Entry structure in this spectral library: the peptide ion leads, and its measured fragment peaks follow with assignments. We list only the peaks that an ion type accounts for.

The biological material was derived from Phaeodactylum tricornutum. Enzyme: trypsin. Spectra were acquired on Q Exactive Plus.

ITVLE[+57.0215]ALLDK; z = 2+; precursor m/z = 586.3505
84.081	0.08 "imm(K-NH3)"
86.097	1.00 "imm(L/I)"
129.102	0.13 "y1-H2O"
130.086	0.05 "y1-NH3"
147.112	0.11 "y1"
157.133	0.04 "internal AL-CO"
173.128	0.06 "internal TV-CO"
185.128	0.03 "internal AL"
187.143	0.17 "a2"
197.128	0.10 "b2-H2O"
201.123	0.10 "internal TV"
215.138	0.12 "b2"
229.117	0.03 "internal LD"
262.140	0.04 "y2"
296.195	0.07 "b3-H2O"
300.153	0.04 "internal LE[+57.0215]"
371.192	0.07 "internal LE[+57.0215]A"
375.222	0.03 "y3"
470.259	0.03 "internal VLE[+57.0215]A"
484.278	0.04 "internal LE[+57.0215]AL"
488.311	0.04 "y4"
559.345	0.06 "y5"
745.404	0.05 "y6"
858.490	0.08 "y7"
957.556	0.07 "y8"
1058.618	0.05 "y9"
Certainty: good

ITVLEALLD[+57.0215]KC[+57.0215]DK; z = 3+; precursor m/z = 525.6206
129.102	0.48 "y1-H2O"
130.086	0.16 "y1-NH3"
147.112	0.25 "y1"
157.133	0.21 "internal AL-CO"
173.092	0.09 "internal EA-CO"
173.128	1.00 "internal TV-CO"
183.112	0.12 "internal TV-H2O"
185.129	0.11 "internal AL"
185.164	0.72 "internal VL-CO"
187.144	0.83 "a2"
197.128	0.40 "b2-H2O"
201.087	0.19 "internal EA"
201.123	0.62 "internal TV"
213.159	0.48 "internal VL"
215.138	0.71 "b2"
243.133	0.47 "internal LE"
286.139	0.15 "internal LD[+57.0215]"
296.196	0.19 "b3-H2O"
301.149	0.28 "internal D[+57.0215]K"
314.170	0.45 "internal LEA"
314.206	0.11 "b3"
342.202	0.17 "internal VLE"
413.236	0.12 "internal VLEA"
418.203	0.14 "y6²⁺"
422.169	0.39 "y3"
427.255	0.11 "internal LEAL"
474.743	0.11 "y7²⁺"
510.260	0.21 "y8²⁺"
550.263	0.26 "y4"
565.779	0.19 "y9-H2O²⁺"
574.782	0.25 "y9²⁺"
576.207	0.08 "internal D[+57.0215]KC[+57.0215]D"
631.325	0.49 "y10²⁺"
722.310	0.66 "y5"
731.383	0.17 "y12²⁺"
835.395	0.78 "y6"
948.479	0.39 "y7"
1019.518	0.70 "y8"
1130.543	0.10 "y9-H2O"
1148.560	0.47 "y9"
1261.641	0.29 "y10"
Certainty: good

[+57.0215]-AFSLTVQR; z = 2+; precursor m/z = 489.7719
158.092	0.04 "y1-NH3"
173.128	0.03 "internal SL-CO"
175.118	0.19 "y1"
201.122	0.04 "internal SL"
207.111	0.15 "internal FS-CO"
235.109	0.02 "internal FS"
248.138	0.61 "a2"
276.133	0.09 "b2"
286.150	0.05 "y2-NH3"
303.176	0.04 "y2"
345.154	0.05 "b3-H2O"
363.164	0.03 "b3"
385.219	0.03 "y3-NH3"
402.244	0.07 "y3"
503.292	0.23 "y4"
616.376	0.17 "y5"
685.400	0.04 "y6-H2O"
703.407	1.00 "y6"
832.465	0.04 "y7-H2O"
850.475	0.20 "y7"
Certainty: good